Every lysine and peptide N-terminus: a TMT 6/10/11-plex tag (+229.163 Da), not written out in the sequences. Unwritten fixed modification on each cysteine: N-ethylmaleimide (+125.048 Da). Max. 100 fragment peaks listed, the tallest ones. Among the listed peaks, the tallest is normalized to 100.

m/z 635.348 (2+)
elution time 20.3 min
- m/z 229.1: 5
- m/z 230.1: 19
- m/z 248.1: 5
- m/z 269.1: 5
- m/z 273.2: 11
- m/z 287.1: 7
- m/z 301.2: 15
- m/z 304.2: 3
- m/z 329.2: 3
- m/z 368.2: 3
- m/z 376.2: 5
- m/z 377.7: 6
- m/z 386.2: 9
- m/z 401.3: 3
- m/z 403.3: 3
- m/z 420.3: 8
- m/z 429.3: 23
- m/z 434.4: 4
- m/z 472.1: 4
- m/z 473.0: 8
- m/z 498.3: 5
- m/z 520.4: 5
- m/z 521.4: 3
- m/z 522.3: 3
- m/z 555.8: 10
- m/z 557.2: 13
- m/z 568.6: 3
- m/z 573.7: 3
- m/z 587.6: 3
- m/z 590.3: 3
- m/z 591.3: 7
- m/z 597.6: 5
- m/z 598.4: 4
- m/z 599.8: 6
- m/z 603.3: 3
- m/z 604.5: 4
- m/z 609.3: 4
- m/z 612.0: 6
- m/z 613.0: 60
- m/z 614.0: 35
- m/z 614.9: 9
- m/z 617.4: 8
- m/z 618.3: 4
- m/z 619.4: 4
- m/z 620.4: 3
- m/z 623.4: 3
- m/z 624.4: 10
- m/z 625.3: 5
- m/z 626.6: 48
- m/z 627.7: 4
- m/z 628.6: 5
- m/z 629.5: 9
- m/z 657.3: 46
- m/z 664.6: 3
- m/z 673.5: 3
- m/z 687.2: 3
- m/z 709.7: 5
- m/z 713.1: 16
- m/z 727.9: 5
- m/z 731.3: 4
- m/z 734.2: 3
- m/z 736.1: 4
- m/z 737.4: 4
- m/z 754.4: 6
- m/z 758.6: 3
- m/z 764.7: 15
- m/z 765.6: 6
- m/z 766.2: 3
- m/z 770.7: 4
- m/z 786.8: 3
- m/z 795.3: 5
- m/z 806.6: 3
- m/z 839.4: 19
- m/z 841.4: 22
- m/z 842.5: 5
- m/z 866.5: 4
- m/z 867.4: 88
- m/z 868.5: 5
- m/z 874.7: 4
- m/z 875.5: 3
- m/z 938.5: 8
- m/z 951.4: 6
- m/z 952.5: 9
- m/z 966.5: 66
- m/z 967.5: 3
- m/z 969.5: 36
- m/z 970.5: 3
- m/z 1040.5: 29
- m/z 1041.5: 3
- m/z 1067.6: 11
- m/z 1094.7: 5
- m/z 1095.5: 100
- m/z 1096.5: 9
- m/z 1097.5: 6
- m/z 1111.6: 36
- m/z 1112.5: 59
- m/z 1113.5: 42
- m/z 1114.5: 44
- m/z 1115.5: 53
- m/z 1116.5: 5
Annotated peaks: 304.2 is y2, 403.3 is y3, 841.4 is y6, 969.5 is y7, 301.2 is b1, 429.3 is b2, 657.3 is b3, 754.4 is b4, 867.4 is b5, 966.5 is b6, 1095.5 is b7, 287.1 is y2-NH3, 386.2 is y3-NH3, 498.3 is y4-H2O, 952.5 is y7-NH3, 737.4 is b4-NH3, 273.2 is a1, 401.3 is a2, 629.5 is a3, 839.4 is a5, 1067.6 is a7, 626.6 is precursor-H2O++, 842.5 is y6 isotope, 868.5 is b5 isotope, 967.5 is b6 isotope, 970.5 is y7 isotope, 1096.5 is b7 isotope
ID: AQCPIVER (prob. 99%)
Mods: only the fixed ones
Elemental formula: C52[13C]4H93N14[15N]O16S
Calculated monoisotopic mass: 1268.6750 Da
Matched intensity: 45%
Bonds covered: 7 of 7
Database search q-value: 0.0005
Protein match: Small ribosomal subunit protein uS7 (Rps5, P97461)
Residues: 64-71
Protein's organism: Mus musculus
Stretches of unproven order: none

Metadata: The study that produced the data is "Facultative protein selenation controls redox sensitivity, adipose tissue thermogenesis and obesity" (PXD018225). The sample was obtained from Mus musculus. Proteins were subjected to digestion with trypsin. How were the spectra acquired? On LTQ Orbitrap Velos, using CID. Fragments were measured at unit resolution, so match them within 0.5 m/z.